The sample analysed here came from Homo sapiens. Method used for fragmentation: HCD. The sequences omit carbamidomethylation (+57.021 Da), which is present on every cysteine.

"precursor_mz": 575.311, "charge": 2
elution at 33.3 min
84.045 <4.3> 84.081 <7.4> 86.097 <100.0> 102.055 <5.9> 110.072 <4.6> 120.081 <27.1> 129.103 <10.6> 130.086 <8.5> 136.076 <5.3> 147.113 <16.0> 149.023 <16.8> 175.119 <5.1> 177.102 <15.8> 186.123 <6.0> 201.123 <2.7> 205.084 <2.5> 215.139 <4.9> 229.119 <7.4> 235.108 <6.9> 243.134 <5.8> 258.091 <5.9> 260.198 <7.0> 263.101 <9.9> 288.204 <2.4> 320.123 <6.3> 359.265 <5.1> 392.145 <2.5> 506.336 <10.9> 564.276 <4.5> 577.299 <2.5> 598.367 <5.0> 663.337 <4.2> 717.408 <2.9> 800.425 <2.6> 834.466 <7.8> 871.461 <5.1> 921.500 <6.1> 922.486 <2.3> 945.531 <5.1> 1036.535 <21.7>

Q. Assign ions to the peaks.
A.
- immonium L/I, 86.10
- immonium F, 120.08
- y9, 1036.54
- y1, 147.11
- y4, 506.34
- y1-H2O, 129.10
- y1-NH3, 130.09
- y7, 834.47
- b2, 229.12
- immonium K-NH3, 84.08
- y2, 260.20
- y8, 921.50
- y3, 359.27
- a2, 201.12

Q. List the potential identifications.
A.
#1 LN(+0.98)SNDVFVLK (confidence 99%)

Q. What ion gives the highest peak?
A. m/z 86.097 is identified as immonium L/I, representing the immonium ion of leucine or isoleucine.

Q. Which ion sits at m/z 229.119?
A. m/z 229.119 is assigned as b2, that is, the first 2 residues (LN), charge 1+.